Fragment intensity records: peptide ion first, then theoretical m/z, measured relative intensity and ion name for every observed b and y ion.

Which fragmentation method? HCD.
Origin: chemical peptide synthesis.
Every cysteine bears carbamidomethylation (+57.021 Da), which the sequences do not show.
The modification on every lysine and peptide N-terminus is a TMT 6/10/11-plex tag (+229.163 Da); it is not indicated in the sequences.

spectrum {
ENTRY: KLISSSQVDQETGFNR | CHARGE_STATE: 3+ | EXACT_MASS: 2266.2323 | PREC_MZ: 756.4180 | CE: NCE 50
# m/e	rel. int.	Annotation
175.119	84	y1
289.162	15	y2
294.218	100	b1^2
350.760	74	b2^2
407.302	47	b3^2
436.230	7	y3
450.818	42	b4^2
493.252	23	y4
494.334	25	b5^2
533.252	2	y9^2
537.850	15	b6^2
587.428	77	b1
594.299	32	y5
601.879	11	b7^2
700.512	33	b2
708.927	3	b9^2
723.342	7	y6
813.596	10	b3
851.401	19	y7
900.628	8	b4
966.428	6	y8
987.660	5	b5
1065.496	2	y9
1074.692	3	b6
1367.619	2	y12
}

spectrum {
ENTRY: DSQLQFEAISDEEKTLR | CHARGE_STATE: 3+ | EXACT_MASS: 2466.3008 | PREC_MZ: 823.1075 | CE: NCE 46
# m/e	rel. int.	Annotation
175.119	29	y1
288.203	6	y2
345.197	35	b1
373.758	3	y4^2
389.251	5	y3
432.229	28	b2
438.279	2	y5^2
502.801	7	y6^2
560.288	100	b3
673.372	40	b4
746.509	5	y4
801.430	34	b5
948.499	6	b6
1004.594	8	y6
1077.541	6	b7
1119.621	1	y7
1148.578	3	b8
1206.653	6	y8
1319.737	1	y9
1390.774	2	y10
}

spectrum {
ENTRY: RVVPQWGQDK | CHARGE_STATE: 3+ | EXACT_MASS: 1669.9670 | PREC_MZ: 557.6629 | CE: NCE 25
# m/e	rel. int.	Annotation
292.708	25	b3^2
376.276	100	y1
405.263	75	b5^2
431.735	25	y5^2
491.303	50	y2
498.303	100	b6^2
526.814	75	b7^2
544.290	50	y7^2
584.408	25	b3
590.843	50	b8^2
619.361	25	y3
648.357	75	b9^2
676.383	75	y4
809.519	25	b5
862.462	25	y5
}

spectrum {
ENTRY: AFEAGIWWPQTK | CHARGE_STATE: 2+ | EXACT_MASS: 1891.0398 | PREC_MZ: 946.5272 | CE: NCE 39
# m/e	rel. int.	Annotation
301.207	37	b1
376.276	20	y1
448.276	24	b2
477.323	25	y2
577.318	49	b3
605.382	8	y3
648.355	32	b4
702.435	72	y4
705.377	100	b5
818.461	50	b6
888.514	12	y5
1004.540	17	b7
1074.593	3	y6
1190.620	3	b8
}

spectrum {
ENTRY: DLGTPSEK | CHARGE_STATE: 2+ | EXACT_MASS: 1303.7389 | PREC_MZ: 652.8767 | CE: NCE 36
# m/e	rel. int.	Annotation
345.197	60	b1
376.276	42	y1
458.281	26	b2
505.318	8	y2
515.303	26	b3
616.350	55	b4
689.403	100	y4
790.451	17	y5
800.435	4	b6
847.472	30	y6
929.478	15	b7
960.556	40	y7
}

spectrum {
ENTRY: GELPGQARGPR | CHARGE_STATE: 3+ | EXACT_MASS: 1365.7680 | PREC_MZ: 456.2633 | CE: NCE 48
# m/e	rel. int.	Annotation
175.119	18	y1
272.172	6	y2
278.669	2	y5^2
287.192	18	b1
329.193	17	y3
371.209	4	y7^2
416.234	100	b2
419.736	14	y8^2
476.278	4	y9^2
519.798	1	b8^2
529.318	29	b3
626.371	2	b4
683.393	6	b5
684.390	2	y6
741.411	1	y7
838.464	5	y8
}